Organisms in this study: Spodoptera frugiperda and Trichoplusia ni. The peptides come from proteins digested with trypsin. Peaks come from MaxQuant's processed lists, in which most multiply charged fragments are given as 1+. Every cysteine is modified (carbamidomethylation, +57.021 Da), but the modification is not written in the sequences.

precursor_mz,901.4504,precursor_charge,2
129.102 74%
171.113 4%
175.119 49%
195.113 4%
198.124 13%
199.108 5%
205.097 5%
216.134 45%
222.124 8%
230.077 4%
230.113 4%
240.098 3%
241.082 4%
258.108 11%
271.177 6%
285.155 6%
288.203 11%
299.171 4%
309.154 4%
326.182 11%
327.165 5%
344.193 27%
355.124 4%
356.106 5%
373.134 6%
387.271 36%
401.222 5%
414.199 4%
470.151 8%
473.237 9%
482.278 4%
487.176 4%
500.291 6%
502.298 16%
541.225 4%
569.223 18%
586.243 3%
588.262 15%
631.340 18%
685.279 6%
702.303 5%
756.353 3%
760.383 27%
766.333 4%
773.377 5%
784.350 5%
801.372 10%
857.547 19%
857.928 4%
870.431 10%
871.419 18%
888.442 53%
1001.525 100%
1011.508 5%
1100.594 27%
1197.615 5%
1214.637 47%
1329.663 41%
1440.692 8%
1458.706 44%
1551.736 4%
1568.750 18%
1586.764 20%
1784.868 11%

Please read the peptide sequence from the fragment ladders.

The precursor m/z of 901.4504 at charge 2+ translates to a neutral mass of 1800.886 Da.

y series (read from the C-terminus; start 19.018, water plus a proton):
y1 175.119: +156.101 = R
y2 288.203: +113.084 = L/I
y3 387.271: +99.068 = V
y4 502.298: +115.027 = D
y5 631.340: +129.042 = E
y6 760.383: +129.043 = E
y7 888.442: +128.059 = Q
y8 1001.525: +113.083 = L/I
y9 1100.594: +99.069 = V
y10 1214.637: +114.043 = N
y11 1329.663: +115.026 = D
y12 1458.706: +129.043 = E
y13 1586.764: +128.058 = Q
What is left from the last y ion to MH+: 215.13 = a gap that fits K + S (order open)

b fragments, read from the N-terminus, starting with one proton (1.007):
b2 216.134: +215.127 = a gap that fits K + S (order open)
b3 344.193: +128.059 = Q
b4 473.237: +129.044 = E
b5 588.262: +115.025 = D
b6 702.303: +114.041 = N
b7 801.372: +99.069 = V

Sequence with mass gaps: {215.127}QEDNVLQEEDVLR. Mass does not tell L from I, so L stands for either.

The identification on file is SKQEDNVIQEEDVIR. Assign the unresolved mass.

SK accounts for the 215.127 gap (calc. 215.127).
Its calculated mass is 1800.885 Da, and the precursor gives 1800.886.

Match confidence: secure
Peak annotations: 175.119 is y1, 198.124 is b2-H2O, 199.108 is b2-NH3, 216.134 is b2, 230.077 is DN internal, 230.113 is QE-CO internal, 240.098 is QE-H2O internal, 258.108 is QE internal, 271.177 is y2-NH3, 288.203 is y2, 326.182 is b3-H2O, 327.165 is b3-NH3, 344.193 is b3, 355.124 is QED-H2O internal, 373.134 is QED internal, 387.271 is y3, 473.237 is b4, 487.176 is QEDN internal, 502.298 is y4, 588.262 is b5, 631.340 is y5, 685.279 is b6-NH3, 702.303 is b6, 760.383 is y6, 773.377 is a7, 784.350 is b7-NH3, 801.372 is b7, 857.928 is y14 2+, 870.431 is y7-H2O, 871.419 is y7-NH3, 888.442 is y7, 1001.525 is y8, 1100.594 is y9, 1197.615 is y10-NH3, 1214.637 is y10, 1329.663 is y11, 1440.692 is y12-H2O, 1458.706 is y12, 1568.750 is y13-H2O, 1586.764 is y13